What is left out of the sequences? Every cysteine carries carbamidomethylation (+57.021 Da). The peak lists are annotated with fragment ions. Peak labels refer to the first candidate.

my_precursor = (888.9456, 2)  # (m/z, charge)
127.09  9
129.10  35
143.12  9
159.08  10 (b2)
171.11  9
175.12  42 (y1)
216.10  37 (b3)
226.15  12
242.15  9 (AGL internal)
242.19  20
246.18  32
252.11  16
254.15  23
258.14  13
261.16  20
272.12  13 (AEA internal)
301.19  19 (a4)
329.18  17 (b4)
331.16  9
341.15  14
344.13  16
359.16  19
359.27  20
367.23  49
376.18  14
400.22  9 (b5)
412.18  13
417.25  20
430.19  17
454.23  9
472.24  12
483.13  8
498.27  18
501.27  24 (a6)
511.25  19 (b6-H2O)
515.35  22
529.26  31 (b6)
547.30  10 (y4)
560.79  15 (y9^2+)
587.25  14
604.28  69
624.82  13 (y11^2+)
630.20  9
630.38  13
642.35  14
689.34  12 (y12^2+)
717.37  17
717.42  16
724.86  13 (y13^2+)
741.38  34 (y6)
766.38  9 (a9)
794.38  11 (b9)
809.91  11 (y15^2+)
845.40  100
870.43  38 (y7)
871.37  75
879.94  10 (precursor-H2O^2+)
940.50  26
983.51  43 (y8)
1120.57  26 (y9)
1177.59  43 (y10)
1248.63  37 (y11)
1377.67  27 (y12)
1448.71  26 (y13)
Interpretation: SAGLAEAGHLEGHCLVR (0.99)
Modifications: only the fixed ones
Formula: C74H121N25O24S
Calculated monoisotopic mass: 1775.8737 Da
Error: +1.7 ppm
Matched intensity: 43%
Cleavages seen: 12 of 16
Protein: F-box only protein 22 (FBXO22, Q8NEZ5)
Protein positions: 70-86
Order taken from the database: S1-A2, G12-H13, C14-V16

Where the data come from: Organism(s): Homo sapiens. The sample: clinical group: histologically normal; time: adult; material: monocytes; extract: basic reversed-phase peptide fractionation; method: basic reversed-phase fractionation, LTQ Orbitrap Elite; fraction: 02. Acquired with HCD fragmentation.